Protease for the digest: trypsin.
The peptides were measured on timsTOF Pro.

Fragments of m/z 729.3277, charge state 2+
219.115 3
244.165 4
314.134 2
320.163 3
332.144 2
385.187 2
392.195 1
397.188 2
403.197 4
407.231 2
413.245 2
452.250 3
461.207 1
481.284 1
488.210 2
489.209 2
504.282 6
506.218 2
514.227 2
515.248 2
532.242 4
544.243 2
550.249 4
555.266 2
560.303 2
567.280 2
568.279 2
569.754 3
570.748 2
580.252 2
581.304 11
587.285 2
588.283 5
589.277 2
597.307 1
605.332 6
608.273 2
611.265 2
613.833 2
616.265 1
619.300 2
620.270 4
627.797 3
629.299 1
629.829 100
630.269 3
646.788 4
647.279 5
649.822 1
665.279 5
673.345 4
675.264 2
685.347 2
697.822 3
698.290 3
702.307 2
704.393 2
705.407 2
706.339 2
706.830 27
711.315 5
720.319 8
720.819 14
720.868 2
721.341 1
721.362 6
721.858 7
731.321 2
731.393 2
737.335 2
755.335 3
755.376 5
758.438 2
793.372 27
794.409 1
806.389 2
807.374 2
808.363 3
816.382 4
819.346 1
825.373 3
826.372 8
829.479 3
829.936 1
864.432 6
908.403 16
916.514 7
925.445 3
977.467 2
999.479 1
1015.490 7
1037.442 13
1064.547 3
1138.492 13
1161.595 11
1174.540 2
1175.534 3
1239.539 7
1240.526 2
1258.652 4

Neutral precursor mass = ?
1456.641 Da, which is the difference m/z − 1.00728 multiplied by 2.

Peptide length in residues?
13 residues.

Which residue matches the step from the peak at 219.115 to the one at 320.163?
Observed difference: 101.048. Matching residue: threonine (T). Residue mass: 101.048.

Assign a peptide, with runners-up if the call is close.
FATTEDPEDFASK 0.99

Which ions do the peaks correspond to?
b2 = 219.115, internal TTE-H2O = 314.134, b3 = 320.163, internal TTE = 332.144, y7++ = 397.188, b4-H2O = 403.197, y4 = 452.250, b5-H2O = 532.242, b5 = 550.249, y5 = 567.280, y10++ = 569.754, y11-H2O++ = 611.265, y11++ = 620.270, y12-H2O++ = 646.788, b6-H2O = 647.279, b6 = 665.279, precursor-H2O++ = 720.319, precursor-NH3++ = 720.819, y7 = 793.372, y8 = 908.403, y9 = 1037.442, y10 = 1138.492, y11 = 1239.539

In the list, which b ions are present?
b2, b3, b5 and b6.

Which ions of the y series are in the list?
y4, y5, y7, y8, y9, y10 and y11.